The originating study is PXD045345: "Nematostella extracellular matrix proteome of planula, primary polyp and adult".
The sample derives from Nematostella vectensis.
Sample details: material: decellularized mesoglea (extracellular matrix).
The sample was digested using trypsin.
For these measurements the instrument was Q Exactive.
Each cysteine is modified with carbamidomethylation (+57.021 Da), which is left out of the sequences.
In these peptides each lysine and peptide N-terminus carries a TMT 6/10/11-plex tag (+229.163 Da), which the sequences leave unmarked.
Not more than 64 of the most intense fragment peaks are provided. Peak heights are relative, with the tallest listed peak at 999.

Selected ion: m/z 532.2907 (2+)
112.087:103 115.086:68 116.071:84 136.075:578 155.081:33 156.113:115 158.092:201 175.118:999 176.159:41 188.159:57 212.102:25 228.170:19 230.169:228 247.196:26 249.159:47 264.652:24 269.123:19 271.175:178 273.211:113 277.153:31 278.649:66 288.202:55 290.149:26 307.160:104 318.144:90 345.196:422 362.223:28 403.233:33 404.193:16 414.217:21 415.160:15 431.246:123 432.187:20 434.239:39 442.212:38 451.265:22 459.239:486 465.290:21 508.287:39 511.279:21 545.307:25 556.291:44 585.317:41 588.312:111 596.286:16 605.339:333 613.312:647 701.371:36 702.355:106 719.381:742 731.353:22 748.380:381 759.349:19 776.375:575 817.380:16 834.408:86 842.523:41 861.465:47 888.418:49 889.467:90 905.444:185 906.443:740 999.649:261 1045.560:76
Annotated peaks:
  175.12 y1+ +R
  288.20 y2+ +L
  451.27 y3+ +Y
  508.29 y4+ +G
  605.34 y5+ +P
  719.38 y6+ +N
  345.20 b1+ +D
  459.24 b2+ +N
  556.29 b3+ +P
  613.31 b4+ +G
  776.38 b5+ +Y
  889.47 b6+ +L
  158.09 y1-NH3+
  271.18 y2-NH3+
  434.24 y3-NH3+
  588.31 y5-NH3+
  702.36 y6-NH3+
  442.21 b2-NH3+
  596.29 b4-NH3+
  759.35 b5-NH3+
  431.25 a2+
  585.32 a4+
  748.38 a5+
  861.47 a6+
  155.08 PG internal
  212.10 NP internal
  249.16 YL-CO internal
  269.12 NPG internal
  277.15 YL internal
  318.14 PGY internal
  432.19 NPGY internal
  112.09 Imm-R-NH3
  136.08 Imm-Y
  230.17 whole tag
Rank 1: DNPGYLR
Reliability: very high
Next best: none
Theoretical neutral mass: 1062.5661 Da; Error: +0.7 ppm; Share of listed intensity explained: 74%; Bond coverage: 6 of 6; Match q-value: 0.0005; Organism: Nematostella vectensis; Measured neutral mass: 1062.567 Da; Order taken from the database: none